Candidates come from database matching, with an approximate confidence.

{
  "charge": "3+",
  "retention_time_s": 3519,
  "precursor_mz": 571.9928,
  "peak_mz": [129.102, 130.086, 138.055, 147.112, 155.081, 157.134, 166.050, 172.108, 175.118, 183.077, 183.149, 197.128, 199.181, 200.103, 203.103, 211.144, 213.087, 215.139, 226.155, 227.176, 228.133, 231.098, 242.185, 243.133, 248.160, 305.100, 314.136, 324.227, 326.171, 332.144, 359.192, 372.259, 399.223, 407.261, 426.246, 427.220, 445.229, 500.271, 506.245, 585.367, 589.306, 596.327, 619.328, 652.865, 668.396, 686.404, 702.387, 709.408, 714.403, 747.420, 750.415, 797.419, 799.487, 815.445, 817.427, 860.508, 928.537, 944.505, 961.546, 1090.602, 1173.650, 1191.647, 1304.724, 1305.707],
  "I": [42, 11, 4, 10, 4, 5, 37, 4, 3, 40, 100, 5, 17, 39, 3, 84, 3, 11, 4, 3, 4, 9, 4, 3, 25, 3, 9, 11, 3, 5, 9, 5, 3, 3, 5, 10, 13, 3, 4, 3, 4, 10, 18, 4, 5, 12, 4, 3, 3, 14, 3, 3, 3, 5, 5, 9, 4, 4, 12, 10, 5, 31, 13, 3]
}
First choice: AQPLITETLKLEETK
Estimated probability: 99%
Mods: none
Calculated mass: 1712.9560 Da
Precursor mass error: +0.3 ppm
Explained intensity: 47%
From protein: Alanine--tRNA ligase (alaS, N0B5V1)
Location: 353-367
Order not fixed by the main ion series: A1-Q2
Annotated peaks:
  129.102 y1-H2O+
  130.086 y1-NH3+
  147.112 y1+
  172.108 a2+
  183.077 b2-NH3+
  200.103 b2+
  248.160 y2+
  314.136 internal TET-H2O
  324.227 internal PLI
  332.144 internal TET
  359.192 y3-H2O+
  445.229 internal ITET
  500.271 internal KLEE
  506.245 y4+
  596.327 y10++
  619.328 y5+
  652.865 y11++
  709.408 y12++
  747.420 y6+
  860.508 y7+
  961.546 y8+
  1090.602 y9+
  1173.650 y10-H2O+
  1191.647 y10+
  1304.724 y11+

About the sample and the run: Material from Hyphomicrobium sp. MC8b was analysed. Experimental condition: strain: MC8b; material: cells; medium: mineral minimal medium; time: exponential phase; genome: PRJEB40967. Digestion enzyme: trypsin. Acquisition was done on Q Exactive HF.